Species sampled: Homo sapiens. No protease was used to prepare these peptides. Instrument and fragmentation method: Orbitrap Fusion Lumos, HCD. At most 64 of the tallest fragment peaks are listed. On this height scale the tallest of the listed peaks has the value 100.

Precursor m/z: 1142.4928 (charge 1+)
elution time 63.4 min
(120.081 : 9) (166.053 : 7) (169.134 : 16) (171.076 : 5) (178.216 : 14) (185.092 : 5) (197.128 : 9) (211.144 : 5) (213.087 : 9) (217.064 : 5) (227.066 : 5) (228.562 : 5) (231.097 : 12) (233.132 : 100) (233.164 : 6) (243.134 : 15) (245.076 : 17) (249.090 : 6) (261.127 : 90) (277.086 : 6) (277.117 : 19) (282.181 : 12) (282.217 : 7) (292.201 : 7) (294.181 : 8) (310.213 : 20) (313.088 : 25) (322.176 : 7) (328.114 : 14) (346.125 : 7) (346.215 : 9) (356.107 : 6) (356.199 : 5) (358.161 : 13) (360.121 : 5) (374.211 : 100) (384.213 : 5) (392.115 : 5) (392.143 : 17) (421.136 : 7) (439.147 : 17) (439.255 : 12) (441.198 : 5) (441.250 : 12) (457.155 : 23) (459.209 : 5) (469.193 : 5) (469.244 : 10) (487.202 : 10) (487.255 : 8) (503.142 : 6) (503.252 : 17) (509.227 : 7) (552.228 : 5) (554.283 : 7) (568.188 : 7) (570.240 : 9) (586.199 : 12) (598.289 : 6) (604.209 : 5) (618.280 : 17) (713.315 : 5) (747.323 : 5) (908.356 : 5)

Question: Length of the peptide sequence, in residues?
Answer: Residues: 9.

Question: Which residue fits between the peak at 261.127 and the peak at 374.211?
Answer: Peak-to-peak difference 113.084; matches leucine or isoleucine (L/I), residue mass 113.084.

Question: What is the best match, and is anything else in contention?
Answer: {"M[+15.9949]IIEDETEF": 0.99}

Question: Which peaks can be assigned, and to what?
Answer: 120.08 (F immonium); 197.13 (b2-CH4SO); 213.09 (internal ET-H2O); 227.07 (internal ED-H2O); 231.10 (internal ET); 233.13 (a2); 243.13 (internal IE); 245.08 (internal ED); 261.13 (b2); 277.12 (y2-H2O); 310.21 (b3-CH4SO); 328.11 (internal DET-H2O); 346.13 (internal DET); 346.22 (a3); 358.16 (internal IED); 374.21 (b3); 439.26 (b4-CH4SO); 487.20 (internal IEDE); 503.25 (b4); 554.28 (b5-CH4SO); 618.28 (b5); 747.32 (b6)

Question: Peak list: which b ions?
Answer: b2, b3, b4, b5 and b6.

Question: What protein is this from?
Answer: Cap-specific mRNA (nucleoside-2'-O-)-methyltransferase 1 (CMTR1, Q8N1G2), residues 182 to 190.